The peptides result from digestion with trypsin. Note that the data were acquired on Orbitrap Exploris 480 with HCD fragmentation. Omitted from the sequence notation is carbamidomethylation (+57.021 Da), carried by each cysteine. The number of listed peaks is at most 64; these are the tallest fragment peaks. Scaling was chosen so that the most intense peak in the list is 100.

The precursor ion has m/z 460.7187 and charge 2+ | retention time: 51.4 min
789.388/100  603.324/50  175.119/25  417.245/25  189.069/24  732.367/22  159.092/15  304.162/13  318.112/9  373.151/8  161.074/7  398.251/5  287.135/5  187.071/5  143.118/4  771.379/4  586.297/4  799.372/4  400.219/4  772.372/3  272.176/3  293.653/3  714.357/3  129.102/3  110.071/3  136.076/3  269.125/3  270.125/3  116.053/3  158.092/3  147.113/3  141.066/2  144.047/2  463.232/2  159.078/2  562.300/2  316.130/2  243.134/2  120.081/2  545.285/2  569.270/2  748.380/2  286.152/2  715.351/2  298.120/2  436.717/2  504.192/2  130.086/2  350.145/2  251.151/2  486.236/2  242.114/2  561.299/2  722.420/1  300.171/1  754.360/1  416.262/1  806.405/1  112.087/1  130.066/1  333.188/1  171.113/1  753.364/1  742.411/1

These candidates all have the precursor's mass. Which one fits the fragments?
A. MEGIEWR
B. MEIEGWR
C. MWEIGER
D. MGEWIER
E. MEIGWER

Answer: D

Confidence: high
Assigned peaks: 175.12 [y1], 304.16 [y2], 417.25 [y3], 603.32 [y4], 732.37 [y5], 789.39 [y6], 189.07 [b2], 318.11 [b3], 504.19 [b4], 158.09 [y1-NH3], 286.15 [y2-H2O], 287.14 [y2-NH3], 400.22 [y3-NH3], 586.30 [y4-NH3], 293.65 [y4-NH3++], 714.36 [y5-H2O], 771.38 [y6-H2O], 161.07 [a2], 159.08 [internal GE-CO], 187.07 [internal GE], 243.13 [internal IE], 272.18 [internal WI-CO], 298.12 [internal EW-H2O], 300.17 [internal WI], 316.13 [internal EW], 373.15 [internal GEW], 486.24 [internal GEWI], 112.09 [imm. R-NH3], 159.09 [imm. W]